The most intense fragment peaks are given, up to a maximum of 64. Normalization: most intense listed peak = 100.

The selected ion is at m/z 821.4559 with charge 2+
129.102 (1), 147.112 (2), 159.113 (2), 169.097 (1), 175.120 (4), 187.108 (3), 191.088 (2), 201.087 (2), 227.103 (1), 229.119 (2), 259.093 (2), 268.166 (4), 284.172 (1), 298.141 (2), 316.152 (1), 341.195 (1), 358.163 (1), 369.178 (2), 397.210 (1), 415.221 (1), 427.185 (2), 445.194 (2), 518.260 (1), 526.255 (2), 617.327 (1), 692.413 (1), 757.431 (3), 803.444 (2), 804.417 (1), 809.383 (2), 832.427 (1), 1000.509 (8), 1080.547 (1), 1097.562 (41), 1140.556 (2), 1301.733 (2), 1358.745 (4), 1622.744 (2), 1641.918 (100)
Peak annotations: y1 = 147.112 | y2 = 284.172 | y3 = 341.195 | b13 = 1301.733 | b14 = 1358.745 | y1-H2O = 129.102 | precursor = 1641.918
Candidate: ALPRPEPGEAVLAGHK - uncertain
Observed mass: 1640.897 Da

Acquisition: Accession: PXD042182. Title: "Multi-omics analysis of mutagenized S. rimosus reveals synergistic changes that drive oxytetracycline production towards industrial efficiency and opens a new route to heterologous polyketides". Sample source (organism): Streptomyces rimosus subsp. rimosus. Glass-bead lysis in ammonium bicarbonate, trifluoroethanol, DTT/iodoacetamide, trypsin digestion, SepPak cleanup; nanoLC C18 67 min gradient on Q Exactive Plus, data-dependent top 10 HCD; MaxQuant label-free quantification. The sample: material: cells. The digestion used trypsin. Fragment peaks have been charge-reduced to 1+ wherever their charge could be determined.